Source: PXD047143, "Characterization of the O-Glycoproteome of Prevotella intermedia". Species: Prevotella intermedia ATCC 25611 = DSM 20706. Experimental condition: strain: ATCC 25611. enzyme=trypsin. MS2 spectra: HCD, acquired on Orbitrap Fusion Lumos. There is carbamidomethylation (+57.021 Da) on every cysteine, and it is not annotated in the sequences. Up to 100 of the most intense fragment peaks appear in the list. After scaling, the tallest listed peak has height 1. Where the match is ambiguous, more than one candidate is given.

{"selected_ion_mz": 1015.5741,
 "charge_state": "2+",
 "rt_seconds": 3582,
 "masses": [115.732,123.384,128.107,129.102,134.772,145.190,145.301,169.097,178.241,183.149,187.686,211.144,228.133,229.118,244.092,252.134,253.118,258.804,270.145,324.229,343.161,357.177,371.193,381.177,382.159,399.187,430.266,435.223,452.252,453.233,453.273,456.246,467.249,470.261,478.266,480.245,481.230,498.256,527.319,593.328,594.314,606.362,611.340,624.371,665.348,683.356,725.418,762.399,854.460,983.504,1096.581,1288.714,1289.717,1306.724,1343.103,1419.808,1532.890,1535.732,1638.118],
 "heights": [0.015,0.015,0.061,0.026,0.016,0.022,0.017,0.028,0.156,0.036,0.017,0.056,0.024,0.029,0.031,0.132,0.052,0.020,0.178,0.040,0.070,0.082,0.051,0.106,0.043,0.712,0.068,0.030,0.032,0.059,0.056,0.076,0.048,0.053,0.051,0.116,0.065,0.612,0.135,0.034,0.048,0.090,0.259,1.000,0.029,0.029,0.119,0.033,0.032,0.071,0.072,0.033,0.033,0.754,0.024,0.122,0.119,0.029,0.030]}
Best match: [+42.0106]-LNEVLLPIIEETPPPSVK, very low
Observed mass: 2029.134 Da
Assigned peaks:
128.107  a(1)
129.102  y(1)-H2O
183.149  int. LP-CO
211.144  int. LP
229.118  int. EV
244.092  int. NE
252.134  b(2)-H2O
253.118  b(2)-NH3
270.145  b(2)
324.229  int. LLP
343.161  int. NEV
371.193  a(3)
381.177  b(3)-H2O
382.159  b(3)-NH3
399.187  b(3)
430.266  y(4)
453.273  int. PIIE
456.246  int. NEVL
470.261  a(4)
478.266  int. PPPSV
480.245  b(4)-H2O
481.230  b(4)-NH3
498.256  b(4)
527.319  y(5)
593.328  b(5)-H2O
594.314  b(5)-NH3
606.362  y(6)-H2O
611.340  b(5)
624.371  y(6)
683.356  int. PIIEET
725.418  y(7)
854.460  y(8)
983.504  y(9)
1096.581  y(10)
1288.714  b(11)-NH3
1289.717  b(11)-NH3 M+1
1306.724  y(12)
1419.808  y(13)
1532.890  y(14)